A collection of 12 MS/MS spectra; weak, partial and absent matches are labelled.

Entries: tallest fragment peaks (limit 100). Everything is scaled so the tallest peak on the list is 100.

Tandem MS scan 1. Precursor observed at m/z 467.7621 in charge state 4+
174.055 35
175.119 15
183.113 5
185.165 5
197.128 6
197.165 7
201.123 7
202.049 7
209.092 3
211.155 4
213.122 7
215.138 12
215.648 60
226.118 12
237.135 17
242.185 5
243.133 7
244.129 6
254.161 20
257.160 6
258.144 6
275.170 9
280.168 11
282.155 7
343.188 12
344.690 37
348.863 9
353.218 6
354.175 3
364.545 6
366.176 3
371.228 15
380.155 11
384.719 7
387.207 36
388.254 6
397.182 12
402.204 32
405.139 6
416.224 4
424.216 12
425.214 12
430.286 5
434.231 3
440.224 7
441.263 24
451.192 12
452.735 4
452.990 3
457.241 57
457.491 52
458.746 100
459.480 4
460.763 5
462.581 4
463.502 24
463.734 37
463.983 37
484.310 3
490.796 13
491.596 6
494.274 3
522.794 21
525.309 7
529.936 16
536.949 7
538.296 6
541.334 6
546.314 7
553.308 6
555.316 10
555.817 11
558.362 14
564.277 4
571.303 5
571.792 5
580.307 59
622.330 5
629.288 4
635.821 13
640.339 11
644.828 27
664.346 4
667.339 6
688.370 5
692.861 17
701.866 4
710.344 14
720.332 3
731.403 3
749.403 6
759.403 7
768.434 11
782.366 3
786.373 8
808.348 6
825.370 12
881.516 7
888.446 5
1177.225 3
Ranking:
1. KIELGW(diox)EVIKDHLQK [90%]
Chemical formula: C85H138N22O25
Taxon: Homo sapiens
Fragment annotation:
  242.185 b2
  257.160 y2-H2O
  258.144 y2-NH3
  275.170 y2
  353.218 b3-H2O
  371.228 b3
  384.719 y6^2
  388.254 y3
  441.263 y7^2
  463.502 parent-NH3^4
  484.310 b4
  490.796 y8^2
  525.309 y4
  541.334 b5
  546.314 y9-H2O^2
  555.316 y9^2
  555.817 y9^2 13C
  622.330 y5-H2O
  640.339 y5
  664.346 y10^2
  692.861 y11^2
  731.403 a6
  749.403 y12^2
  759.403 b6
  768.434 y6
  881.516 y7
  888.446 b7

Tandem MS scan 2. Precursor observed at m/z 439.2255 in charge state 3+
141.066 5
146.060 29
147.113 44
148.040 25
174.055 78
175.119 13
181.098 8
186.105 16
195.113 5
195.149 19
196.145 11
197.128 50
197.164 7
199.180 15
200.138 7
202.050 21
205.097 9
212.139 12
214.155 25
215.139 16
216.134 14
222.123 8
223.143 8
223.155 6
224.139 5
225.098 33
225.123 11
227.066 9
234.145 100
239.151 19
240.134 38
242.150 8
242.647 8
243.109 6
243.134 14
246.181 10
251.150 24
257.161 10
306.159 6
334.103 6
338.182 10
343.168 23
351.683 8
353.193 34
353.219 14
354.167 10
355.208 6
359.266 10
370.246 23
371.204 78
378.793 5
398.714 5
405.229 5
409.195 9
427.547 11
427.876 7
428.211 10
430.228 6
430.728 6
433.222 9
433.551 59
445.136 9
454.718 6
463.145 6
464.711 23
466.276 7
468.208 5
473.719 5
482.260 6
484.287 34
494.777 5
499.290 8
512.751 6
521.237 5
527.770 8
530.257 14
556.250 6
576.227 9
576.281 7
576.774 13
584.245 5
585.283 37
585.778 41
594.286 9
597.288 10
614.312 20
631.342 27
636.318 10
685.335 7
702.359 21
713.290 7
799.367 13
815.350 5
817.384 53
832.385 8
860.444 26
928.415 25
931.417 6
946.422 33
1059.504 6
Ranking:
1. KQLEDW(diox)LHSK [90%]
Chemical formula: C58H90N16O19
Taxon: Homo sapiens
Fragment annotation:
  147.113 y1
  186.105 y3^2
  214.155 internal QL-CO
  215.139 internal LE-CO
  216.134 y2-H2O
  223.155 internal LH-CO
  225.098 internal HS
  225.123 internal LE-H2O
  234.145 y2
  239.151 b2-H2O
  240.134 b2-NH3
  242.150 internal QL
  242.647 y4^2
  243.134 internal LE
  251.150 internal LH
  257.161 b2
  334.103 internal DW(diox)
  338.182 internal LHS
  343.168 y5-NH3^2
  351.683 y5^2
  353.193 y3-H2O
  353.219 b3-NH3
  370.246 b3
  371.204 y3
  409.195 y6^2
  433.222 parent-H2O^3
  433.551 parent-NH3^3
  445.136 internal EDW(diox)-H2O
  463.145 internal EDW(diox)
  464.711 y7-H2O^2
  466.276 y4-H2O
  473.719 y7^2
  482.260 b4-NH3
  484.287 y4
  499.290 b4
  530.257 y8^2
  556.250 internal W(diox)LHS
  576.227 internal LEDW(diox)
  576.281 b9-H2O^2
  576.774 b9-NH3^2
  584.245 internal DW(diox)LH
  585.283 b9^2
  585.778 y9-NH3^2
  594.286 y9^2
  597.288 b5-NH3
  614.312 b5
  685.335 y5-NH3
  702.359 y5
  799.367 y6-H2O
  815.350 b6-NH3
  817.384 y6
  832.385 b6
  928.415 y7-H2O
  946.422 y7
  1059.504 y8

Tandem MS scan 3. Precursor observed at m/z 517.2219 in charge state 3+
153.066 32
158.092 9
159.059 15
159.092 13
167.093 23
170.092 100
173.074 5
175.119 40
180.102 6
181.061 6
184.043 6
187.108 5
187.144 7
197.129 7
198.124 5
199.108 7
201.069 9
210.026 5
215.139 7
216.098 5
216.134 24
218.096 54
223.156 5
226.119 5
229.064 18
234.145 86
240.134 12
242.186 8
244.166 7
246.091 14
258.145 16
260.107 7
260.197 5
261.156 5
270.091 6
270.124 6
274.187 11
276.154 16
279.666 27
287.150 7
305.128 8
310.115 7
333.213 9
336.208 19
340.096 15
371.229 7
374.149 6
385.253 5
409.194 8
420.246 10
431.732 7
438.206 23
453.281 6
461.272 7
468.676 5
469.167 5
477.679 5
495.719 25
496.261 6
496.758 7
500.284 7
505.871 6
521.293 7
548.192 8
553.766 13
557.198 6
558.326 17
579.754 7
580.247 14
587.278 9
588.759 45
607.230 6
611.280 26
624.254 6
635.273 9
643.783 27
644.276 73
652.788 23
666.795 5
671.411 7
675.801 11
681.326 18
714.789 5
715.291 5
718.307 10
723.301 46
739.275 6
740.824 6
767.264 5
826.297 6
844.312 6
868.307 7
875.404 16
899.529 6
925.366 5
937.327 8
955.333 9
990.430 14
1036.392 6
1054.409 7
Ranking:
1. NMQWDH(cam)C(cam)TSVSK [90%]
Chemical formula: C63H96N20O22S2
Taxon: Homo sapiens
Fragment annotation:
  159.092 Imm-W
  216.134 y2-H2O
  218.096 a2
  229.064 b2-NH3
  234.145 y2
  246.091 b2
  333.213 y3
  374.149 b3
  420.246 y4
  438.206 y7^2
  495.719 y8^2
  521.293 y5
  557.198 b8-NH3^2
  579.754 y9-H2O^2
  580.247 y9-NH3^2
  588.759 y9^2
  624.254 internal QWDH(cam)
  643.783 y10-H2O^2
  644.276 y10-NH3^2
  652.788 y10^2
  681.326 y6
  718.307 y11^2
  875.404 y7
  990.430 y8

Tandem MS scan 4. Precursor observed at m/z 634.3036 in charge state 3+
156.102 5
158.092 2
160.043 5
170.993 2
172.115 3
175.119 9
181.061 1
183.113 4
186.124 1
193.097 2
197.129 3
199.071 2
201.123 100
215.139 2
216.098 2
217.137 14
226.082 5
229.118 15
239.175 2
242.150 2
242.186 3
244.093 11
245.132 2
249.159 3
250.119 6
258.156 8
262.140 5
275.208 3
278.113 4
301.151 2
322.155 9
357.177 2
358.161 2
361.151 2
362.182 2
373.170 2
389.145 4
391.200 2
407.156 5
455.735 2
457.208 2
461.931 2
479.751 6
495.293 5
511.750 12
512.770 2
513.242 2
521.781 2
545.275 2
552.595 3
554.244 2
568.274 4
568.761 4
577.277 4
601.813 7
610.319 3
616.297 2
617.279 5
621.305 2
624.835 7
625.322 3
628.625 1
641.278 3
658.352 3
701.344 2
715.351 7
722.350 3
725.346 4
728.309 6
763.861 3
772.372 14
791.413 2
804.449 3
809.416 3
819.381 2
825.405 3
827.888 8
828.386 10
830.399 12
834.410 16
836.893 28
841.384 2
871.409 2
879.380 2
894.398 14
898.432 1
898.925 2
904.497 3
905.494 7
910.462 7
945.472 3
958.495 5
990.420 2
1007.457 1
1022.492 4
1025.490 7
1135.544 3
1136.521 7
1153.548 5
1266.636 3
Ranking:
1. DIENYIQDGKDDYKK(cam) [35%]
2. DIENYIQDGKDDYK(cam)K [30%]
3. other [35%]
Fragment annotation, taking the likeliest candidate:
  186.124 y1-H2O
  201.123 a2
  216.098 internal EN-CO
  226.082 internal EN-H2O
  229.118 b2
  242.150 internal IQ
  244.093 internal EN
  250.119 internal NY-CO
  278.113 internal NY
  301.151 internal DGK
  357.177 internal IEN
  358.161 b3
  389.145 internal ENY-H2O
  391.200 internal NYI
  407.156 internal ENY
  455.735 y7^2
  495.293 y3
  568.274 y9-H2O^2
  568.761 y9-NH3^2
  577.277 y9^2
  610.319 y4
  628.625 parent-NH3^3
  715.351 y11^2
  725.346 y5
  763.861 y12-NH3^2
  772.372 y12^2
  827.888 y13-H2O^2
  828.386 y13-NH3^2
  836.893 y13^2
  910.462 y7
  1025.490 y8
  1135.544 y9-H2O
  1136.521 y9-NH3
  1153.548 y9
  1266.636 y10

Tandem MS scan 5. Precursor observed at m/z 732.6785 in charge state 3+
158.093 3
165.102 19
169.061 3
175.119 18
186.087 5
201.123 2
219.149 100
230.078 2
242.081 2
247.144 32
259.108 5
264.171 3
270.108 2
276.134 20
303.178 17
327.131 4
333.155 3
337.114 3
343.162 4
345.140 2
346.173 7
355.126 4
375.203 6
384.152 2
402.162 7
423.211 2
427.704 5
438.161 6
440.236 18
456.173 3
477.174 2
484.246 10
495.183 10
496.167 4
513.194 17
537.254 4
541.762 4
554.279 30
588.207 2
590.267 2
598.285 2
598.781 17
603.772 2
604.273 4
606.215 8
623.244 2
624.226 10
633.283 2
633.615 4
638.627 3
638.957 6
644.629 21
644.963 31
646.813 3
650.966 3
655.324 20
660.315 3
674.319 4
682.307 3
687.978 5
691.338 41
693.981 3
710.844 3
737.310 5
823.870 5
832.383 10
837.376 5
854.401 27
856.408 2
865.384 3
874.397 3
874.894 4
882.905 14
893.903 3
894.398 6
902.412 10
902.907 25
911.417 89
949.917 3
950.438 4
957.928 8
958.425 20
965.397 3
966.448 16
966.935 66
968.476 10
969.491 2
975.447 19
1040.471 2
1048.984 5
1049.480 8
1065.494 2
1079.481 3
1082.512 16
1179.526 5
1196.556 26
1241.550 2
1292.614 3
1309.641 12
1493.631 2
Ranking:
1. VFQGTD(-h2o)EQLNDLYHNHQR [50%]
2. VFQGTDE(-h2o)QLNDLYHNHQR [40%]
3. other [10%]
Taxon: Homo sapiens
Fragment annotation, taking the likeliest candidate:
  158.093 y1-NH3
  175.119 y1
  186.087 internal QG
  219.149 a2
  230.078 internal ND
  247.144 b2
  276.134 internal FQ
  303.178 y2
  333.155 internal FQG
  337.114 internal D(-h2o)EQ-H2O
  343.162 internal LND
  346.173 y5^2
  355.126 internal D(-h2o)EQ
  375.203 b3
  384.152 internal QGTD(-h2o)
  423.211 y3-NH3
  427.704 y6^2
  440.236 y3
  456.173 internal TD(-h2o)EQ
  484.246 y7^2
  537.254 y4-NH3
  541.762 y8^2
  554.279 y4
  590.267 y9-NH3^2
  598.781 y9^2
  646.813 y10-NH3^2
  655.324 y10^2
  674.319 y5-NH3
  691.338 y5
  710.844 y11-NH3^2
  823.870 y13-NH3^2
  832.383 y13^2
  837.376 y6-NH3
  854.401 y6
  874.397 y14-NH3^2
  874.894 y14-NH3^2 13C
  882.905 y14^2
  902.412 y15-H2O^2
  902.907 y15-NH3^2
  911.417 y15^2
  966.448 y16-H2O^2
  966.935 y16-NH3^2
  975.447 y16^2
  1040.471 y17-NH3^2
  1048.984 y17^2
  1049.480 y17^2 13C
  1065.494 y8-NH3
  1082.512 y8
  1179.526 y9-NH3
  1196.556 y9
  1292.614 y10-NH3
  1309.641 y10

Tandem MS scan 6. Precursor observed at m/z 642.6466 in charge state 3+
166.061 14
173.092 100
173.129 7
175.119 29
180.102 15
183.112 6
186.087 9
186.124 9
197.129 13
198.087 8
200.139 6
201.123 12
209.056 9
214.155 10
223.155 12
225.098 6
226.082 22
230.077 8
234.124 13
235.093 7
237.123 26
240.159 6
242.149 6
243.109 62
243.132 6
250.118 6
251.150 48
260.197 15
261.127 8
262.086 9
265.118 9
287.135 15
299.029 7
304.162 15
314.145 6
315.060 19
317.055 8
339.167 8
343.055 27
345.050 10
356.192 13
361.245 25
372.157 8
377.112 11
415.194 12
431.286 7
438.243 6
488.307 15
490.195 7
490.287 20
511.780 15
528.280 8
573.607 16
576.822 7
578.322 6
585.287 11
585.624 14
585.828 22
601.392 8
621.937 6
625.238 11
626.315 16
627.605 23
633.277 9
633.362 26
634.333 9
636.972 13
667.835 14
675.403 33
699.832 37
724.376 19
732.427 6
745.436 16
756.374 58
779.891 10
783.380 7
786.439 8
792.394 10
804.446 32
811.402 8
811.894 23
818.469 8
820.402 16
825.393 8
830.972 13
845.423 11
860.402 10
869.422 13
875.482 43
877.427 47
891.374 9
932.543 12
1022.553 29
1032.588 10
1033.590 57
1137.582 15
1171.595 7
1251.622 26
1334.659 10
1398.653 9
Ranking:
1. TANQLM(ox)NDFAEK(cam)ETLK [75%]
2. other [25%]
Fragment annotation:
  173.092 b2
  260.197 y2
  287.135 b3
  314.145 internal ANQ
  356.192 internal NQL
  361.245 y3
  377.112 internal M(ox)ND
  415.194 b4
  438.243 y7^2
  490.195 internal LM(ox)ND
  490.287 y4
  511.780 y8^2
  528.280 b5
  585.287 y14^3
  585.624 y14^3 13C
  626.315 y10^2
  636.972 parent-NH3^3
  667.835 y11-CH4SO^2
  675.403 y5
  699.832 y11^2
  724.376 y12-CH4SO^2
  756.374 y12^2
  786.439 y6-H2O
  804.446 y6
  811.402 y13-H2O^2
  811.894 y13-NH3^2
  820.402 y13^2
  845.423 y14-CH4SO^2
  875.482 y7
  877.427 y14^2
  1022.553 y8
  1137.582 y9
  1251.622 y10
  1334.659 y11-CH4SO
  1398.653 y11

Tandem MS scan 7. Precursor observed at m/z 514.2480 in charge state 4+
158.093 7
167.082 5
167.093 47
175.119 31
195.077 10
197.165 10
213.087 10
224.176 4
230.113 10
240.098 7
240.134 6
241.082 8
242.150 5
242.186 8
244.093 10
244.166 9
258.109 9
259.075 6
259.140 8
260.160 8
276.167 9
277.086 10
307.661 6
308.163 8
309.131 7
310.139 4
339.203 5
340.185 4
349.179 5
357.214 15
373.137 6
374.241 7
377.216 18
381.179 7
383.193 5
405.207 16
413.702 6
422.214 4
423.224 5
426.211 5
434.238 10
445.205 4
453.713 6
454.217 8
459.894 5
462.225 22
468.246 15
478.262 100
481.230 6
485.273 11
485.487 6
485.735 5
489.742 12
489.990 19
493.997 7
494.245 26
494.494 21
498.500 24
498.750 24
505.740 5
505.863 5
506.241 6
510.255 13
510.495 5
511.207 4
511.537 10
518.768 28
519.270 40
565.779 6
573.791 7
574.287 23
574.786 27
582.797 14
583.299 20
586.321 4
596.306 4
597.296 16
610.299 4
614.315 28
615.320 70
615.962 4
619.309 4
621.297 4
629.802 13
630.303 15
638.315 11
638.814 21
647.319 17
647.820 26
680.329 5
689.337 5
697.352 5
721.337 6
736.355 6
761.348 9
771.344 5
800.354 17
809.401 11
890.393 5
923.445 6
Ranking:
1. KLDQEM(ox)EQLNH(cam)HTTTR [90%]
Chemical formula: C83H136N28O31S
Taxon: Homo sapiens
Fragment annotation:
  158.093 y1-NH3
  175.119 y1
  224.176 b2-H2O
  230.113 internal QE-CO
  240.098 internal QE-H2O
  242.150 internal QL
  242.186 b2
  244.093 internal DQ
  258.109 internal QE
  259.075 internal EM(ox)-H2O
  259.140 y2-NH3
  276.167 y2
  277.086 internal EM(ox)
  307.661 b5^2
  308.163 y5^2
  309.131 internal NH(cam)
  339.203 b3-H2O
  340.185 b3-NH3
  357.214 b3
  373.137 internal DQE
  377.216 y3
  381.179 b6^2
  405.207 y6^2
  422.214 internal LNH(cam)
  453.713 y7-NH3^2
  462.225 y7^2
  468.246 b4-NH3
  478.262 y4
  485.273 b4
  510.255 y8-NH3^2
  518.768 y8^2
  573.791 y9-H2O^2
  574.287 y9-NH3^2
  574.786 y9-NH3^2 13C
  582.797 y9^2
  586.321 a5
  596.306 b5-H2O
  614.315 b5
  615.320 y5
  638.315 y10-H2O^2
  647.319 y10^2
  647.820 y10^2 13C
  697.352 b6-CH4SO
  761.348 b6
  809.401 y6
  890.393 b7
  923.445 y7

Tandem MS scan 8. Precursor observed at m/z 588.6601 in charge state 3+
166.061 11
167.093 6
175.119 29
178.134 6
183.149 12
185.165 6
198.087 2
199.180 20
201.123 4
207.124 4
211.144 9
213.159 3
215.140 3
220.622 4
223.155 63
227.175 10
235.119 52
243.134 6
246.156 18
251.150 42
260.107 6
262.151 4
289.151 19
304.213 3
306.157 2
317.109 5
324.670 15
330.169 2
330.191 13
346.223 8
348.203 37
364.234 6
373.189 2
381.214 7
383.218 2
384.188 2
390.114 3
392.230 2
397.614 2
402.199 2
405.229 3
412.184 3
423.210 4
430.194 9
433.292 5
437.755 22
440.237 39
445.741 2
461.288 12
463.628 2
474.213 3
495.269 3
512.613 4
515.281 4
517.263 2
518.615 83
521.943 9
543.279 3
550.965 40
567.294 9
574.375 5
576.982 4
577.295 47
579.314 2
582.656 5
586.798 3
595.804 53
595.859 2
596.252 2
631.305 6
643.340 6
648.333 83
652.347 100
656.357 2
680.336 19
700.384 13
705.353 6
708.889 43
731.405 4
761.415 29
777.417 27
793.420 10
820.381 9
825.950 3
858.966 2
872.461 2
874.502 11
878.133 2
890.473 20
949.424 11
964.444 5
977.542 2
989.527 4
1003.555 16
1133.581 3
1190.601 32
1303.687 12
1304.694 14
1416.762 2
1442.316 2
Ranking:
1. LPHIIGGSDLIAHH(cam)AR [75%]
2. other [25%]
Fragment annotation:
  175.119 y1
  183.149 a2
  199.180 internal II-CO
  207.124 internal PH-CO
  211.144 b2
  220.622 y3^2
  223.155 internal HI-CO
  227.175 internal II
  235.119 internal PH
  246.156 y2
  251.150 internal HI
  289.151 y4^2
  317.109 internal GGSD
  324.670 y5^2
  330.191 b3-H2O
  348.203 b3
  364.234 internal HII
  381.214 y6^2
  423.210 y3-NH3
  433.292 a4
  437.755 y7^2
  440.237 y3
  445.741 b9^2
  461.288 b4
  495.269 y8^2
  518.615 y14^3
  550.965 y15^3
  567.294 y10^2
  574.375 b5
  577.295 y4
  582.656 parent-H2O^3
  586.798 y11-H2O^2
  595.804 y11^2
  631.305 y5-NH3
  643.340 y12-H2O^2
  648.333 y5
  652.347 y12^2
  708.889 y13^2
  761.415 y6
  777.417 y14^2
  825.950 y15^2
  872.461 b9-H2O
  874.502 y7
  890.473 b9
  989.527 y8
  1003.555 b10
  1133.581 y10
  1190.601 y11
  1303.687 y12
  1304.694 y12 13C
  1416.762 y13

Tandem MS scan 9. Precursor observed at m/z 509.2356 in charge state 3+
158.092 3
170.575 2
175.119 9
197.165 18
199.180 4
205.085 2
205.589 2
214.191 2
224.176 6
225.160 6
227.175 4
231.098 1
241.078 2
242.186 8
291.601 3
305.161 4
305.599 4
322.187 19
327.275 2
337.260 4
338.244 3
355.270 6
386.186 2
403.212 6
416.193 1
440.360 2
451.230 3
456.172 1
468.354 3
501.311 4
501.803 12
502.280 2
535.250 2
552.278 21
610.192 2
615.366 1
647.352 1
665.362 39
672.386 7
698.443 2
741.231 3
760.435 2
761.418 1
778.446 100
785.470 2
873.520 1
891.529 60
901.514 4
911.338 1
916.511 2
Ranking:
1. RRDEMLGLVPMR plus an iron(III) ion in place of three protons (+52.911 Da), site not determined [40%]
2. other [60%]
Fragment annotation:
  158.092 y1-NH3
  175.119 y1
  241.078 b3^2
  305.599 b4^2
  386.186 y3-NH3
  403.212 y3
  456.172 b7^2
  502.280 y4
  610.192 b4
  615.366 y5
  672.386 y6
  741.231 b5
  785.470 y7
  911.338 b7
  916.511 y8

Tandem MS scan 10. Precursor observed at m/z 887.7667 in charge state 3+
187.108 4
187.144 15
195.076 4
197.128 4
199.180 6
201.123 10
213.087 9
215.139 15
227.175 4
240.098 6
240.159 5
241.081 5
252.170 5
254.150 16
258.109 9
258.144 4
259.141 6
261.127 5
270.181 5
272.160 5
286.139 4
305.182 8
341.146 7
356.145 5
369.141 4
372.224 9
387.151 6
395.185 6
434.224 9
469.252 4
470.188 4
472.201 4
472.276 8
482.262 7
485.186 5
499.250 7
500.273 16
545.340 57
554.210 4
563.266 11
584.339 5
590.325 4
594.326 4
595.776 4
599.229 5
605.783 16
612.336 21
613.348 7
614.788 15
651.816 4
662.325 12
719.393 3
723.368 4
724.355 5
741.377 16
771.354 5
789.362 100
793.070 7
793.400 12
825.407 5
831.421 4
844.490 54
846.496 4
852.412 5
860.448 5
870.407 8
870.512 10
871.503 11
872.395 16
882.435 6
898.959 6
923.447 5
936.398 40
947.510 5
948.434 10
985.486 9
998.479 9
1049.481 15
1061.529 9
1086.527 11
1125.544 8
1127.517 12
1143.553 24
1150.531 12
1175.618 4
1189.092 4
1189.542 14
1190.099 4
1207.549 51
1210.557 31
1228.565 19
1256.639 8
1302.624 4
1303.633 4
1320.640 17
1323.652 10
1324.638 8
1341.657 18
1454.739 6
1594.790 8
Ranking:
1. (fo)-LKNDIEEQETLLGTIM(ox)PEEESAK [70%]
2. LK(fo)NDIEEQETLLGTIM(ox)PEEESAK [15%]
3. other [15%]
Taxon: Homo sapiens
Fragment annotation, taking the likeliest candidate:
  187.144 internal TL-CO
  197.128 internal TL-H2O
  199.180 internal LL-CO
  201.123 y2-NH3
  215.139 internal TL
  227.175 internal LL
  240.098 internal EQ-H2O
  252.170 b2-H2O
  254.150 internal LGT-H2O
  258.109 internal EQ
  261.127 internal IM(ox)
  270.181 b2
  272.160 internal LGT
  305.182 y3
  356.145 internal PEE
  369.141 internal EEQ-H2O
  387.151 internal EEQ
  395.185 y7^2
  434.224 y4
  472.201 internal NDIE
  485.186 internal PEEE
  499.250 b4
  563.266 y5
  584.339 a5
  594.326 b5-H2O
  605.783 b10-H2O^2
  612.336 b5
  614.788 b10^2
  651.816 y12-H2O^2
  662.325 b11-H2O^2
  723.368 b6-H2O
  724.355 b6-NH3
  741.377 b6
  771.354 y7-H2O
  789.362 y7
  852.412 b7-H2O
  872.395 y8-CH4SO
  936.398 y8
  985.486 b17^2
  998.479 b8
  1049.481 y9
  1086.527 y10-CH4SO
  1127.517 b9
  1143.553 y11-CH4SO
  1150.531 y10
  1189.542 y11-H2O
  1207.549 y11
  1210.557 b10-H2O
  1228.565 b10
  1256.639 y12-CH4SO
  1302.624 y12-H2O
  1303.633 y12-H2O 13C
  1320.640 y12
  1323.652 b11-H2O
  1324.638 b11-NH3
  1341.657 b11
  1454.739 b12
  1594.790 b14-H2O

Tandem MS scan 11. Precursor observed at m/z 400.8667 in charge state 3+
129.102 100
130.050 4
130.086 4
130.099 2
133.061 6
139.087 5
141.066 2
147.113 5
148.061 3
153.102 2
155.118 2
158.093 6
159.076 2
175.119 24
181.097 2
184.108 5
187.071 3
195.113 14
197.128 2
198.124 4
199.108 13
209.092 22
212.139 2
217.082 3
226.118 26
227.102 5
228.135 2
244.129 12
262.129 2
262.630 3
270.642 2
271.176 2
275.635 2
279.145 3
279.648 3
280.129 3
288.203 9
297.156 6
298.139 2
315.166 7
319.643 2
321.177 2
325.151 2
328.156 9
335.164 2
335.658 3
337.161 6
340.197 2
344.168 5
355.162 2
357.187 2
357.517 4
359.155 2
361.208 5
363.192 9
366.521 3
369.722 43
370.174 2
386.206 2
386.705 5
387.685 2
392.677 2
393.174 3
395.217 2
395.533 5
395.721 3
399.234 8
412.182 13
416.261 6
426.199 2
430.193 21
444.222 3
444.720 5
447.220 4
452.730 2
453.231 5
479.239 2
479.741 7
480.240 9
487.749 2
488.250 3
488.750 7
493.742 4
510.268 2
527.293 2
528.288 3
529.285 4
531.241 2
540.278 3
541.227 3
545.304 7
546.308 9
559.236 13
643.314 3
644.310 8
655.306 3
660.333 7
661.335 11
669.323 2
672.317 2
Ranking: no reliable match

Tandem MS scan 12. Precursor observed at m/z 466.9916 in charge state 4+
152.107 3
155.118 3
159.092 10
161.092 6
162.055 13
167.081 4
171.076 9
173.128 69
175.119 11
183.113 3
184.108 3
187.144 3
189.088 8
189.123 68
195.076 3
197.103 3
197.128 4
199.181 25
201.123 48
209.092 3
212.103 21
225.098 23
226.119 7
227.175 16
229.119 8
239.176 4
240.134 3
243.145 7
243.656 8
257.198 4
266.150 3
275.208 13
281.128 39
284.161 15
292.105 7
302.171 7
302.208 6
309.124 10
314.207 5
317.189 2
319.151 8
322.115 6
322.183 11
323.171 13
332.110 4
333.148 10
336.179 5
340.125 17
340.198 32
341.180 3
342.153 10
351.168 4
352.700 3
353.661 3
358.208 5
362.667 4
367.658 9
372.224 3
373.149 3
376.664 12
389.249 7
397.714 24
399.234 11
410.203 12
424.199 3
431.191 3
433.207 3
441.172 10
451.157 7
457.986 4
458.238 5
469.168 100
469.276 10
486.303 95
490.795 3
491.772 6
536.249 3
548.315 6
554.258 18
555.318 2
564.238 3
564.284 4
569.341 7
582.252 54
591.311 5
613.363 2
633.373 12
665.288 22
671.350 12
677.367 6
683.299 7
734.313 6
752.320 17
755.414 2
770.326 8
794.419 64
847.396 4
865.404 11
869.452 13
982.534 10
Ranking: unidentified

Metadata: Derived from Homo sapiens. Crosslinking mass spectrometry of purified recombinant human MRE11-RAD50-NBS1 (MRN) complex bound to DNA in the presence of ATM, to support cryo-EM structural models of DNA end sensing. One crosslinked gel sample was injected twice with two stepped collision energy settings. The proteins underwent trypsin digestion. The peptides were measured on Orbitrap Exploris 480. Fragment m/z values are singly charged equivalents where a charge could be assigned, and as recorded otherwise.